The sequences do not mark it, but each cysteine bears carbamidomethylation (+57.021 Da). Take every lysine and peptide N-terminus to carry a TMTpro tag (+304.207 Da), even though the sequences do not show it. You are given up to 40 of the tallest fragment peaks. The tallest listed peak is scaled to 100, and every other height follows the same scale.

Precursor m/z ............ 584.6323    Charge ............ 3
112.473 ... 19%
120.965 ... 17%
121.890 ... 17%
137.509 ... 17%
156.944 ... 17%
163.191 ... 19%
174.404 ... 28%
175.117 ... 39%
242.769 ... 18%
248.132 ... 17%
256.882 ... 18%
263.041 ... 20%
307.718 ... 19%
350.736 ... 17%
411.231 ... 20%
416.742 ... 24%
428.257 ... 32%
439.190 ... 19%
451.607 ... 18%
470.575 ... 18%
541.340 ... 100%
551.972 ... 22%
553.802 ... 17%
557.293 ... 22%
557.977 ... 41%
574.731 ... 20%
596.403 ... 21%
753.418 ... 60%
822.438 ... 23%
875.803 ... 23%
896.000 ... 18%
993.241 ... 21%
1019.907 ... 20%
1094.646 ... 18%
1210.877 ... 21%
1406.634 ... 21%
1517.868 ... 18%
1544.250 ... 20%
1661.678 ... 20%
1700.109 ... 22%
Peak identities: y5 = 541.340 | y7 = 753.418 | y1 = 175.117 | y4 = 428.257 | b4++ = 416.742 | y8-H3PO4 = 822.438 | b7-H3PO4++ = 557.293 | prec-H3PO4+++ = 551.972 | y4-NH3 = 411.231
Likeliest peptide: LEERS[Phospho]PDLPGVR
ID confidence: 0.90
Also possible: n/a
Modified residues: phosphorylation on S5
Chemical formula: C66[13C]7H124N19[15N]2O26P
Monoisotopic mass: 1750.8940 Da
Explained intensity: 36%
Bond coverage: 5 of 11
Protein's organism: Homo sapiens

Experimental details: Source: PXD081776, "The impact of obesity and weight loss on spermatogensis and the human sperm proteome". The sample was sourced from Homo sapiens. The sample was digested using trypsin. Acquired on Q Exactive with HCD.